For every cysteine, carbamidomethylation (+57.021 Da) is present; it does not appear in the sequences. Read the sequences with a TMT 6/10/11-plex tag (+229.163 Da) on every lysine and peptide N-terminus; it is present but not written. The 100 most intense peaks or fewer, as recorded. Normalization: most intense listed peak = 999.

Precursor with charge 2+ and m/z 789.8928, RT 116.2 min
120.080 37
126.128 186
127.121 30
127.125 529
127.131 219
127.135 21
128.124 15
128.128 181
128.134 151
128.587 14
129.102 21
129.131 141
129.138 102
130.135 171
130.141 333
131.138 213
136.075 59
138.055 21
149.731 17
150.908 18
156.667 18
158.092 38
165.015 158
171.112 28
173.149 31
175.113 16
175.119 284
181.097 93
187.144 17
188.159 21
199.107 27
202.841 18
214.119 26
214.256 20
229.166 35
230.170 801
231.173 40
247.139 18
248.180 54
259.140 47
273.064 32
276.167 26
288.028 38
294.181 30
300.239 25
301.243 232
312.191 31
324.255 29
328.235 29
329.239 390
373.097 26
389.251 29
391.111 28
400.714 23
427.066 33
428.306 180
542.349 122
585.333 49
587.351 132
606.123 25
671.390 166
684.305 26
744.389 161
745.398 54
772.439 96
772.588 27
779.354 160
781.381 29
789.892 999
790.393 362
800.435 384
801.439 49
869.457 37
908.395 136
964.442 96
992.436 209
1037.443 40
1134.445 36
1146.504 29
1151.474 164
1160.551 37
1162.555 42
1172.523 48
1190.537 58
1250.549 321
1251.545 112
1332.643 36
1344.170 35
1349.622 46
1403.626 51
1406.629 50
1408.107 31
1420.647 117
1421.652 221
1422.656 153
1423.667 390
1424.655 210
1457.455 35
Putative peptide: VVNEM[Oxidation]CPN[Deamidated]ITR
Estimated confidence: 0.90
Other contenders: VVNEMCP[Oxidation]N[Deamidated]ITR - 0.10
Modified residues: oxidation on M5 and deamidation on N8; Theoretical neutral mass: 1577.7745 Da; Error: -2.2 ppm; Explained intensity: 63%; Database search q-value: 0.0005; Taxon: Homo sapiens; Neutral mass: 1577.771 Da; Order not shown by the fragments: M5-N8
Annotated peaks, taking the likeliest candidate: y1 (175.119) | y2 (276.167) | y3 (389.251) | y7 (908.395) | y8 (1037.443) | y9 (1151.474) | y10 (1250.549) | b1 (329.239) | b2 (428.306) | b3 (542.349) | b4 (671.390) | b8 (1190.537) | y1-NH3 (158.092) | y2-NH3 (259.140) | y9-NH3 (1134.445) | b8-H2O (1172.523) | a1 (301.243) | prec-NH3++ (781.381) | prec++ (789.892) | whole tag (230.170) | reporter ion (126.128) | reporter ion (127.121) | reporter ion (127.125) | reporter ion (127.131) | reporter ion (127.135) | reporter ion (128.124) | reporter ion (128.128) | reporter ion (128.134) | reporter ion (129.131) | reporter ion (129.138) | reporter ion (130.135) | reporter ion (130.141) | reporter ion (131.138) | whole tag M+1 (231.173) | prec++ M+1 (790.393) | y10 M+1 (1251.545)

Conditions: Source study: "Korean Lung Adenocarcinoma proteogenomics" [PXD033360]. The sample analysed here came from Homo sapiens. The sample: material: lung tissue; clinical group: never-smoker lung adenocarcinoma without EGFR or ALK alteration; extract: tryptic peptides, high-pH reversed-phase fraction, global proteome; fraction: 24. The peptides come from proteins digested with trypsin. Mass spectrometer Q Exactive, fragmentation HCD.